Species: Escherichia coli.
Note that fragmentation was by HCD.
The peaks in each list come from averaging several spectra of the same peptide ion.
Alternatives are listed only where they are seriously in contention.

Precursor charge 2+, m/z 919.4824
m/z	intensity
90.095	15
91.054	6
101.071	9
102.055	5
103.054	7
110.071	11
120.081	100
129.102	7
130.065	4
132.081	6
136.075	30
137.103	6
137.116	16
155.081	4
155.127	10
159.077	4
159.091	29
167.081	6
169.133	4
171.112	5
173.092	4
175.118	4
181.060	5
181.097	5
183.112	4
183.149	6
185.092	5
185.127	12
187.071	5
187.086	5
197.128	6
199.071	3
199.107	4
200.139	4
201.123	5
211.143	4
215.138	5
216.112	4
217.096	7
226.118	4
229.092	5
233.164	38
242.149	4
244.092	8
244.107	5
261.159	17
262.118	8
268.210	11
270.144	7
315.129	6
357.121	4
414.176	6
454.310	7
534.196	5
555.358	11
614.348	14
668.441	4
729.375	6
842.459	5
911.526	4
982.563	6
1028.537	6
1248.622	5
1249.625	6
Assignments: {"y(1) +K(+8)": 155.127, "y(2) +L": 268.210, "y(4) +SV": 454.310, "y(5) +T": 555.358, "y(6) +I": 668.441, "y(8) +DQ": 911.526, "y(9) +A": 982.563, "b(2) +FL": 261.159, "y(1)-H2O": 137.116, "a(2)": 233.164, "AD-CO internal": 159.077, "AD internal": 187.071, "IT-H2O internal": 197.128, "IT internal": 215.138, "NN internal": 229.092, "QI internal": 242.149, "DQ internal": 244.092, "FN internal": 262.118, "ADQ internal": 315.129, "imm. Q": 101.071, "imm. F": 120.081, "imm. Y": 136.075}
Best hit: FLFNNGYADQITSVLK(+8) 0.99
Modifications: a heavy SILAC label on K16
Formula: C79[13C]6H128N18[15N]2O25
Theoretical neutral mass: 1836.9501 Da
Bond coverage: 8 of 15
Organism: Escherichia coli